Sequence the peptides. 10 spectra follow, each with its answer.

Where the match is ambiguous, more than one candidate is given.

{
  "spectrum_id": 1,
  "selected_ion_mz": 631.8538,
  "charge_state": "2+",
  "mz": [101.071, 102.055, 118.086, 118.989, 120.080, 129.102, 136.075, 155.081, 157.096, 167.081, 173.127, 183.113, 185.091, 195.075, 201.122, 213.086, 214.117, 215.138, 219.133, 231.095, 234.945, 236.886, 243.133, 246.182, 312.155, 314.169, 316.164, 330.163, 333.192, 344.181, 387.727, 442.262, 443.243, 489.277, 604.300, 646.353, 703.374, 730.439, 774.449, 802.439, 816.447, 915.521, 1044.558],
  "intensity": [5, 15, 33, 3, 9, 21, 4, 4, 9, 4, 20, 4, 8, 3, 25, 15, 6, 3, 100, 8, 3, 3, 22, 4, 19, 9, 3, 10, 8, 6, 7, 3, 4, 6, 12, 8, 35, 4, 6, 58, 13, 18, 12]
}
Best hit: VGGFKDVVLETV, very high
Identified fragments: immonium E (102.055), y1 (118.086), immonium F (120.080), a2 (129.102), b2 (157.096), y2-H2O (201.122), int ET-H2O (213.086), b3 (214.117), int LE-CO (215.138), y2 (219.133), int ET (231.095), int LE (243.133), int DVV (314.169), y3-H2O (330.163), int GFK (333.192), int LET (344.181), int KDVV (442.262), y4-H2O (443.243), b5 (489.277), b6 (604.300), b7 (703.374), a8 (774.449), b8 (802.439), b9 (915.521), b10 (1044.558)

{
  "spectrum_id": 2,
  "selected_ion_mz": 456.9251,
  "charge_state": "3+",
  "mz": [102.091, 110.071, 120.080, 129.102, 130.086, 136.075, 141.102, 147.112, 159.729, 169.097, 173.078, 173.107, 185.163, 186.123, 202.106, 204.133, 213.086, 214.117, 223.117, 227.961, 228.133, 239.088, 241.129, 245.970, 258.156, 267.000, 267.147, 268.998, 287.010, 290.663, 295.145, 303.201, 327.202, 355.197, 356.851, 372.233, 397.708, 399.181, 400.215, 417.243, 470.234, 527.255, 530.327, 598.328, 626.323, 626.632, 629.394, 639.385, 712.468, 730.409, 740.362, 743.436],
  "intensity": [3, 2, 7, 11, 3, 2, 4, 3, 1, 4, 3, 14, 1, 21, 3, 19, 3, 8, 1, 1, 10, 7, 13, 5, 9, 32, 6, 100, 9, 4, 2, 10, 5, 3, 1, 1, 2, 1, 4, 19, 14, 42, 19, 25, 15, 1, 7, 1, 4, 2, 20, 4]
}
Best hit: TRPDGVNVINVGK, very high
Identified fragments: y1-H2O (129.102), y1-NH3 (130.086), y1 (147.112), y2-H2O (186.123), y2 (204.133), b2-NH3 (241.129), b2 (258.156), y3 (303.201), int NVI (327.202), y4-NH3 (400.215), y4 (417.243), b4 (470.234), b5 (527.255), y5 (530.327), a6 (598.328), b6 (626.323), y6 (629.394), b7 (740.362), y7 (743.436)

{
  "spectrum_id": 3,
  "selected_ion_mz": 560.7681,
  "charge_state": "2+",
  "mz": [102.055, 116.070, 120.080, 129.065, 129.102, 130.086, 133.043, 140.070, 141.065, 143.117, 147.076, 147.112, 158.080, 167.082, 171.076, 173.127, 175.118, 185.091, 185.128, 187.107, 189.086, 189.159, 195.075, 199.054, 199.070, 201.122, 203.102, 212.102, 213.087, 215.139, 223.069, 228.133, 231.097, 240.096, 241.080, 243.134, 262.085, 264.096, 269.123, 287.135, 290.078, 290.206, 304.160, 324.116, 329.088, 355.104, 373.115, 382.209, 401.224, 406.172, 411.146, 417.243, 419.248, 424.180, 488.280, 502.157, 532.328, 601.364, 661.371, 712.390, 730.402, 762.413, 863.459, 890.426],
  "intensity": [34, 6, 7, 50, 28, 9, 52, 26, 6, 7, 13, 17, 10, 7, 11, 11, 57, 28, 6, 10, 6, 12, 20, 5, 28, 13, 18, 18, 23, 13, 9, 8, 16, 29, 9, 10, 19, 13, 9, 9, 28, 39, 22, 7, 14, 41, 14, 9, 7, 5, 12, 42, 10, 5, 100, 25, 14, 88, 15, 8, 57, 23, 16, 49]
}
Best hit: ETC[+57.0215]ELAIER, very high
Identified fragments: a1 (102.055), immonium C(cam) (133.043), y1 (175.118), int LA (185.128), a2 (203.102), b2-H2O (213.087), int EL-CO (215.139), b2 (231.097), int EL (243.134), int TC[+57.0215] (262.085), y2-NH3 (287.135), int C[+57.0215]E (290.078), y2 (304.160), b3-H2O (373.115), y3 (417.243), y4 (488.280), b4-H2O (502.157), y5 (601.364), y6-H2O (712.390), y6 (730.402)

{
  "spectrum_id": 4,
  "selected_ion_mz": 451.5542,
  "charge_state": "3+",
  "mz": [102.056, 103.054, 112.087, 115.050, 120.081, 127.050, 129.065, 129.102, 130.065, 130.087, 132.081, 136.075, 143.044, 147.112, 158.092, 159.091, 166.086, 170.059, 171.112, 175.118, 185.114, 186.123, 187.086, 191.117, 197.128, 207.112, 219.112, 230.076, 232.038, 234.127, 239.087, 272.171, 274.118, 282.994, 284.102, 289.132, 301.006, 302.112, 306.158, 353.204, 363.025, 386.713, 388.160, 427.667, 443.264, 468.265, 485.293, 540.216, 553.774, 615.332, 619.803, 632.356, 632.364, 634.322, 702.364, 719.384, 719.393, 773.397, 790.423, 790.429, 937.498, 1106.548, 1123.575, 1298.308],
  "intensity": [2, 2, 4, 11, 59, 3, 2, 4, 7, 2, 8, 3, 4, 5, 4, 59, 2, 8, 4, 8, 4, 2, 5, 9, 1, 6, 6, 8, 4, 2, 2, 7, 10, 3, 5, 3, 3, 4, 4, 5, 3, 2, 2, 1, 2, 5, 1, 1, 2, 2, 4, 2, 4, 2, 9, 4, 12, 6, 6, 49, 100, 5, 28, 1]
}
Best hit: GGDWFASFGRPR, very high
Identified fragments: immonium R-NH3 (112.087), b2 (115.050), immonium F (120.081), y1-NH3 (158.092), immonium W (159.091), y1 (175.118), int FA-CO (191.117), int FA (219.112), b3 (230.076), y2 (272.171), int DW-CO (274.118), int DW (302.112), y7-H2O^2+ (386.713), y4-NH3 (468.265), y4 (485.293), y9-NH3^2+ (553.774), y5-NH3 (615.332), y10^2+ (619.803), y5 (632.364), y6-NH3 (702.364), y6 (719.393), y7-NH3 (773.397), y7 (790.429), y8 (937.498), y9-NH3 (1106.548), y9 (1123.575)

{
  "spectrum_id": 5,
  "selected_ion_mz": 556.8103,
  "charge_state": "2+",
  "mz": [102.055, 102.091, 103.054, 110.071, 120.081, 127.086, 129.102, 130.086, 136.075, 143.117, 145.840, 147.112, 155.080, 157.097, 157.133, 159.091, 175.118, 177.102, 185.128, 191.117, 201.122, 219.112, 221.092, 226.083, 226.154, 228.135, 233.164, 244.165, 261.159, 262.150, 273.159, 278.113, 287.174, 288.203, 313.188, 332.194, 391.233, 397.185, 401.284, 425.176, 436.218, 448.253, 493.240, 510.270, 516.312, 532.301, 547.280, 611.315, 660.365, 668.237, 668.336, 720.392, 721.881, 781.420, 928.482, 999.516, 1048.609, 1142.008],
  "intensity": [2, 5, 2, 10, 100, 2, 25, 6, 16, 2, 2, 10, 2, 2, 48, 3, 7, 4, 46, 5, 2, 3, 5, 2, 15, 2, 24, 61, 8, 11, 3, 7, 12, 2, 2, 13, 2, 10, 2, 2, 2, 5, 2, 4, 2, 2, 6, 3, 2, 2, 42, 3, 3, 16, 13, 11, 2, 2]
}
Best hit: IAFIGYGFPK, very high
Identified fragments: immonium F (120.081), y1-H2O (129.102), y1-NH3 (130.086), immonium Y (136.075), y1 (147.112), a2 (157.133), b2 (185.128), int AF-CO (191.117), int AF (219.112), int GY (221.092), y2-H2O (226.154), int FI-CO (233.164), y2 (244.165), int FI (261.159), int GYG (278.113), b3 (332.194), y3 (391.233), int GYGF (425.176), y4 (448.253), y5 (611.315), y6 (668.336), y7 (781.420), y8 (928.482), y9 (999.516)

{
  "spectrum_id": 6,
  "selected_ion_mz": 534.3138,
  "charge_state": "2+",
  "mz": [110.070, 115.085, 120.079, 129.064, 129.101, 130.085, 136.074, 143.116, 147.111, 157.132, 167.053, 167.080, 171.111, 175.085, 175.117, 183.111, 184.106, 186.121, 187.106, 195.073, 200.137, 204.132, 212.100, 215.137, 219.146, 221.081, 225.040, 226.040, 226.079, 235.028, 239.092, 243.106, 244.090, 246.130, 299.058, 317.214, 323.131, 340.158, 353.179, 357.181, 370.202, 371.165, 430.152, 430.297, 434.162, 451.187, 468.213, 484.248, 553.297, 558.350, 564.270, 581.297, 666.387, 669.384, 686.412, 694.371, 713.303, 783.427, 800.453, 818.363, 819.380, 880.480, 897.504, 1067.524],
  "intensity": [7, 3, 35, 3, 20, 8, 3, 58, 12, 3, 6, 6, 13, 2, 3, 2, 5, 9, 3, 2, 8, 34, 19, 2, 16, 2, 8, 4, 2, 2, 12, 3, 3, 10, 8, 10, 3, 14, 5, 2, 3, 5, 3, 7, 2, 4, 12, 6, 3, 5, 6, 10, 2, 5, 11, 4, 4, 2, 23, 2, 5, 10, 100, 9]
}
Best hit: AVPNQQLLGK, very high
Identified fragments: y1-H2O (129.101), y1-NH3 (130.085), a2 (143.116), y1 (147.111), b2 (171.111), int PN-CO (184.106), y2-H2O (186.121), y2-NH3 (187.106), y2 (204.132), int PN (212.100), int NQ (243.106), y3 (317.214), int PNQ (340.158), int QQL (370.202), int NQQ (371.165), y4 (430.297), int PNQQ (468.213), int NQQL (484.248), y5 (558.350), int PNQQL (581.297), y6-NH3 (669.384), y6 (686.412), y7-NH3 (783.427), y7 (800.453), y8-NH3 (880.480), y8 (897.504)

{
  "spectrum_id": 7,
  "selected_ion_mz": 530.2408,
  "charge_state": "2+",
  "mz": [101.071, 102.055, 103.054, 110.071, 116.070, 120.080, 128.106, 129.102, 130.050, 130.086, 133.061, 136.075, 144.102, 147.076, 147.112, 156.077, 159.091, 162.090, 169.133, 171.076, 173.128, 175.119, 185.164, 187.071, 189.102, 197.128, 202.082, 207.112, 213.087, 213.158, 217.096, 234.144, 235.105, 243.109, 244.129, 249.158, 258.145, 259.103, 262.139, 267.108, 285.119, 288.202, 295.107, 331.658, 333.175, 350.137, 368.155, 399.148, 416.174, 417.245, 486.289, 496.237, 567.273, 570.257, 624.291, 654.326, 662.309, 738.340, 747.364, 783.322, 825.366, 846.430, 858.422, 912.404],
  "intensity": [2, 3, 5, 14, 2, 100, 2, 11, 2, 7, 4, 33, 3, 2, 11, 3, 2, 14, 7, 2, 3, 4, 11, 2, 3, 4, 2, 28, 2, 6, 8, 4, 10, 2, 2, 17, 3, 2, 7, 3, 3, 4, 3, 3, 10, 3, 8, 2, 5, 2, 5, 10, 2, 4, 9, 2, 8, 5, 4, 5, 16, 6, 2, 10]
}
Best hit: FSSNGAYADK, very high
Identified fragments: immonium F (120.080), y1-H2O (129.102), y1-NH3 (130.086), immonium Y (136.075), y1 (147.112), int AD (187.071), int SN (202.082), a2 (207.112), b2-H2O (217.096), b2 (235.105), int NGA (243.109), y2-H2O (244.129), int SNG (259.103), y2 (262.139), y3 (333.175), y4 (496.237), y5 (567.273), y6 (624.291), y7 (738.340), y8 (825.366), y9 (912.404)

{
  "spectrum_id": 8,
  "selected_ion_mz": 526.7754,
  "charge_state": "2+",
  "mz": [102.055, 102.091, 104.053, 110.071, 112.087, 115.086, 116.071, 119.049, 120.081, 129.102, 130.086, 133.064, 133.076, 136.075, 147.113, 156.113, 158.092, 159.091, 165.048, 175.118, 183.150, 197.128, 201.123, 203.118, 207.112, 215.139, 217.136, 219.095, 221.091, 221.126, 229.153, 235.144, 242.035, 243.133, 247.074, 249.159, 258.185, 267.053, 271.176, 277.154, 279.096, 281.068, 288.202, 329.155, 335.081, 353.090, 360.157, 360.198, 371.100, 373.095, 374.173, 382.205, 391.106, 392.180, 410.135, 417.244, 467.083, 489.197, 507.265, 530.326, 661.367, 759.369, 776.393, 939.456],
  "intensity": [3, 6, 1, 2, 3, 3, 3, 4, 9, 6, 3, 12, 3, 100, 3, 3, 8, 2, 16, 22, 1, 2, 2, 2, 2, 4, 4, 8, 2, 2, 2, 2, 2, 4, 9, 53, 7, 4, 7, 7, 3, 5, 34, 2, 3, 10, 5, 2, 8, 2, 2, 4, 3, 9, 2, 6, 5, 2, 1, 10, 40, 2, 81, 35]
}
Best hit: IYDMIELR, very high
Identified fragments: immonium E (102.055), immonium M (104.053), immonium R-NH3 (112.087), immonium Y (136.075), y1-NH3 (158.092), y1 (175.118), int IE-CO (215.139), int IE (243.133), int DM (247.074), a2 (249.159), y2-NH3 (271.176), b2 (277.154), int YD (279.096), y2 (288.202), int DMI (360.157), b3-H2O (374.173), b3 (392.180), int YDM (410.135), y3 (417.244), int DMIE (489.197), y4 (530.326), y5 (661.367), y6-NH3 (759.369), y6 (776.393), y7 (939.456)

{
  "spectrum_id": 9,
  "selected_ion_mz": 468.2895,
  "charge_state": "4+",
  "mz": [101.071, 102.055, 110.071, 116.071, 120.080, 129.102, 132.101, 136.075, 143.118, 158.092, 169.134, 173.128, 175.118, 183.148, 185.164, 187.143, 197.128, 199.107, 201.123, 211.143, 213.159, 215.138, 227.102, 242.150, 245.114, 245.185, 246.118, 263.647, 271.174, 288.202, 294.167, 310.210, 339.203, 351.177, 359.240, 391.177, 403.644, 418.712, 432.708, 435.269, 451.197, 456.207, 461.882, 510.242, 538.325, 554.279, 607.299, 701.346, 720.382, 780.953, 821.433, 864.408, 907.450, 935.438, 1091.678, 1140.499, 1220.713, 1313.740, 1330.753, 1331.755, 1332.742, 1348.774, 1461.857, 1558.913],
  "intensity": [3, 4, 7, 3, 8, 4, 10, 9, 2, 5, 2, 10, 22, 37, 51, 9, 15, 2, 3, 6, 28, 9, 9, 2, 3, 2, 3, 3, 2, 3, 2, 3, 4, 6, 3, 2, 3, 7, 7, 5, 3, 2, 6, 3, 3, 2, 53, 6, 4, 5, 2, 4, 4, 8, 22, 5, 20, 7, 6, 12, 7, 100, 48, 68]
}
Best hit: VLVPIQEHINRLVAIR, very high
Identified fragments: immonium Q (101.071), immonium E (102.055), immonium H (110.071), y1-NH3 (158.092), int VP-CO (169.134), y1 (175.118), int PI-CO (183.148), a2 (185.164), int VP (197.128), int PI (211.143), b2 (213.159), int IQ (242.150), y2-NH3 (271.174), y2 (288.202), int LVP (310.210), int PIQ (339.203), y3 (359.240), y9 (1091.678), y10 (1220.713), y11-H2O (1330.753), y11-NH3 (1331.755), y11 (1348.774), y12 (1461.857), y13 (1558.913)

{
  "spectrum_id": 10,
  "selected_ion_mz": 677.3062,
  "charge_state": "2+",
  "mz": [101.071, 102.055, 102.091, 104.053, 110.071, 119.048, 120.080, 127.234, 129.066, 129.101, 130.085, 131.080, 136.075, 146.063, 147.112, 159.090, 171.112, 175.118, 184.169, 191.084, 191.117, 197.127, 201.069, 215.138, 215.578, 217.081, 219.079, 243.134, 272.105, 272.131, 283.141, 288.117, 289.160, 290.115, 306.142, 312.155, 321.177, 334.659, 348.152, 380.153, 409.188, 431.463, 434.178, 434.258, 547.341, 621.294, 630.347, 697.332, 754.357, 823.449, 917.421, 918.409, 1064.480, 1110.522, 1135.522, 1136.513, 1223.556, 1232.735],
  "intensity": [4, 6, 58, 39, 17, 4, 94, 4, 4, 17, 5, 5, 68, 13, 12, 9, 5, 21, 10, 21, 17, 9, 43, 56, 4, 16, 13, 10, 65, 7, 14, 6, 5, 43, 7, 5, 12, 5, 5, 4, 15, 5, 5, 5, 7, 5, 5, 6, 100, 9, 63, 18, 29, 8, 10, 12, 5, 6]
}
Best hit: MSAFYGNFFNR, very high
Identified fragments: immonium M (104.053), immonium F (120.080), immonium Y (136.075), y1 (175.118), a2 (191.084), b2-H2O (201.069), b2 (219.079), b3-H2O (272.105), y2-NH3 (272.131), y2 (289.160), b3 (290.115), int SAF (306.142), int NFF (409.188), y5 (697.332), y6 (754.357), y7 (917.421), y8 (1064.480), y9 (1135.522)

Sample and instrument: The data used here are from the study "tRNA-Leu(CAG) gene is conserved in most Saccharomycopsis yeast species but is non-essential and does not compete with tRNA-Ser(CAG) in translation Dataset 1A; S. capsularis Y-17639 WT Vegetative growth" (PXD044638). The sample was prepared from Saccharomycopsis capsularis. Proteins were proteolysed with trypsin. Analysis was carried out on Q Exactive. Note that fragments of known charge are reported as if singly charged.